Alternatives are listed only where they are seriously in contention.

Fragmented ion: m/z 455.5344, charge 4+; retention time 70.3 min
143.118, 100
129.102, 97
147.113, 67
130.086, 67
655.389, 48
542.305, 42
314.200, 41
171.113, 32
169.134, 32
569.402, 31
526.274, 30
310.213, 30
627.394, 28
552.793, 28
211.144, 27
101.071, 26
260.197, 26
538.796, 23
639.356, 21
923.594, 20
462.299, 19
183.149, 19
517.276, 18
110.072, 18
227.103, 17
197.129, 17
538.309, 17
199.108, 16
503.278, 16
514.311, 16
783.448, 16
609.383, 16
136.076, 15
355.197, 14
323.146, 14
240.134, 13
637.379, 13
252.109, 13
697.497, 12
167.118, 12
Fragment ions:
| m/z | ion |
|---|---|
| 147.113 | y1 |
| 260.197 | y2 |
| 569.402 | y5 |
| 697.497 | y6 |
| 923.594 | y8 |
| 462.299 | y8^2 |
| 542.305 | b5 |
| 655.389 | b6 |
| 129.102 | y1-H2O |
| 130.086 | y1-NH3 |
| 637.379 | b6-H2O |
| 514.311 | a5 |
| 627.394 | a6 |
| 310.213 | int PIV |
| 355.197 | int PEK |
| 101.071 | immonium Q |
Plausible peptides: {"LSRQGLLQPEKPIVLK": "45%", "LSRQGILQPEKPIVLK": "45%"}
Observed mass: 1818.108 Da

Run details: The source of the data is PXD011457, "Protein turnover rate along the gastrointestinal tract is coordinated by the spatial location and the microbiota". The biological material was derived from Mus musculus. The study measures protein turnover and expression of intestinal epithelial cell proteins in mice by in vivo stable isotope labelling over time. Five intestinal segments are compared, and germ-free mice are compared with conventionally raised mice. Experimental condition: fraction: SAX fraction pH 11. Cleavage enzyme: trypsin. Ions fragmented via HCD.